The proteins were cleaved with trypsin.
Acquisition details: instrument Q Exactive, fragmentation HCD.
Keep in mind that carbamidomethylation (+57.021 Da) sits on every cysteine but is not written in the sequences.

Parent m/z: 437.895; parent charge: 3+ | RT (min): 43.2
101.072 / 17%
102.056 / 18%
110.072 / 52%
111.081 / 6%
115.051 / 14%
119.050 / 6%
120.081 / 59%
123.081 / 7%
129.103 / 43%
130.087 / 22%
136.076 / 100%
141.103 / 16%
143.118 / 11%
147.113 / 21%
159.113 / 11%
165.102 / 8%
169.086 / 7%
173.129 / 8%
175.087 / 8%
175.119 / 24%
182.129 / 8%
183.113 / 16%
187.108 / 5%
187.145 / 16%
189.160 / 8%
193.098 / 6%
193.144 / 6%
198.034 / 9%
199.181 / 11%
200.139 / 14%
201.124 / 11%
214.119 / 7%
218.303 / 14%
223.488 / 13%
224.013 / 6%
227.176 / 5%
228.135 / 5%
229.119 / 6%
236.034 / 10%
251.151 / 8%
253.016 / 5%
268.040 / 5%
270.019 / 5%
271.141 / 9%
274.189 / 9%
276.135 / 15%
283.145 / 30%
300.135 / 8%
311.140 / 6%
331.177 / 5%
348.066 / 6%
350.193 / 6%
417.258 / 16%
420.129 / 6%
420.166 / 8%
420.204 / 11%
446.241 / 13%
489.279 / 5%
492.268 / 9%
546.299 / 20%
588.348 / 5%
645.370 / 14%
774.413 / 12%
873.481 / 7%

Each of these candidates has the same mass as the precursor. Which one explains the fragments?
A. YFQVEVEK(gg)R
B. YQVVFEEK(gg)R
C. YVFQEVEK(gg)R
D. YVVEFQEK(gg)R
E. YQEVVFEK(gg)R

It is A, YFQVEVEK(gg)R. Ion types: b and y; matched: 7 for A, 3 for B, 5 for C, 3 for D and 3 for E.

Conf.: 0.99
Annotation:
y(1)+ +R 175.119
y(2)+ +K(gg) 417.258
y(3)+ +E 546.299
y(4)+ +V 645.370
y(5)+ +E 774.413
y(6)+ +V 873.481
b(2)+ +YF 311.140
y(7)-H2O++ 492.268
a(2)+ 283.145
imm. Q 101.072
imm. E 102.056
imm. F 120.081
imm. Y 136.076